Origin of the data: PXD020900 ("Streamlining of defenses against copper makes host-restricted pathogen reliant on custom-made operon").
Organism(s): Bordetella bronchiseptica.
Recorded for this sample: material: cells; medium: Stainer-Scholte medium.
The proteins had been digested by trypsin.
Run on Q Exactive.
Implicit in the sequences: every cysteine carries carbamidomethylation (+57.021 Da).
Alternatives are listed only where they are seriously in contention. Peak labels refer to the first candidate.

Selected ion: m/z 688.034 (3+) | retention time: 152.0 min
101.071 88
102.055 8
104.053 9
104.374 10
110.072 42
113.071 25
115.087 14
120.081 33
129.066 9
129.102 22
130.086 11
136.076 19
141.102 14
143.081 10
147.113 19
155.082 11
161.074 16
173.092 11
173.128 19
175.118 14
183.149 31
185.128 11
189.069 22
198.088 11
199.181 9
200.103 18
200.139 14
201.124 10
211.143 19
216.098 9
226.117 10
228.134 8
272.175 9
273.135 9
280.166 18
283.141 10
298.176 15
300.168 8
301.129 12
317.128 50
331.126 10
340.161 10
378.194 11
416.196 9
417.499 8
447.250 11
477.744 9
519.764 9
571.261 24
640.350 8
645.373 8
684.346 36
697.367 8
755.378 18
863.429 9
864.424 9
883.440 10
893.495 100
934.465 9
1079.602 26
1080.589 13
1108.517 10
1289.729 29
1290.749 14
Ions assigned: y1 175.12; y6 640.35; y7 697.37; y9 893.50; y9 2+ 447.25; y11 1079.60; y13 1289.73; y13 2+ 645.37; b2 189.07; b3 317.13; b4 416.20; a2 161.07; internal GTG-H2O 198.09; internal GTG 216.10; internal GAP 226.12; internal VAG 228.13; internal PIS-H2O 280.17; internal PIS 298.18; Q immonium 101.07; M immonium 104.05; H immonium 110.07
Proposed sequence: GMQVAGTGAPISVPVGHGTLGR (90%)
Modified residues: none
Chemical formula: C88H148N28O27S
Calculated mass: 2061.0789 Da
Share of listed intensity explained: 46%
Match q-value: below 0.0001
Precursor neutral mass: 2061.080 Da
Probably co-isolated: HYQAALAQATAAATNDMIAK (3+, m/z 687.35): y1 147.11; b2 301.13; b5 571.26; b6 684.35; b7 755.38; y8 863.43; b8 883.44; y9 934.47